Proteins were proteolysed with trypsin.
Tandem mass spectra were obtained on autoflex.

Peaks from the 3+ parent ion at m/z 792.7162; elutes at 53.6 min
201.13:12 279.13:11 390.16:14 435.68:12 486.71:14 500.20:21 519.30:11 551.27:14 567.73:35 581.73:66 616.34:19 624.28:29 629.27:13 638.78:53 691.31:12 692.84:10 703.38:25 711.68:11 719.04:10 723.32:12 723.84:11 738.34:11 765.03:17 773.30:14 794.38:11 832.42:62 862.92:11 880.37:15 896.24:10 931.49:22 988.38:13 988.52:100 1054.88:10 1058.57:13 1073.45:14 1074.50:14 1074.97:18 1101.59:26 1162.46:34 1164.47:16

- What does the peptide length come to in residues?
  Residues: 20.

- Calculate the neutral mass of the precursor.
  Evaluating 3 × (m/z − 1.00728) gives 2375.127 Da.

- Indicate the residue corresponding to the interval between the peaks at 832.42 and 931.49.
  It works out to 99.07, which fits valine (V) (residue mass 99.07).

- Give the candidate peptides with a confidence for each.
  M[Oxidation]LEPHSC[Carbamidomethyl]QYILGVESPVIC[Carbamidomethyl]K
Probability correct: 0.95

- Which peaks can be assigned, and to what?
  y9 988.52
b9^2 581.73
y7 832.42
b9 1162.46
b5 624.28
y10 1101.59
y6 703.38
y8 931.49
b8^2 500.20
y5 616.34
int PHSC[Carbamidomethyl]QY 773.30
b10-H2O^2 629.27
b12^2 723.32
y4 519.30

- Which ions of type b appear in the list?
  b5, b8, b9 and b12.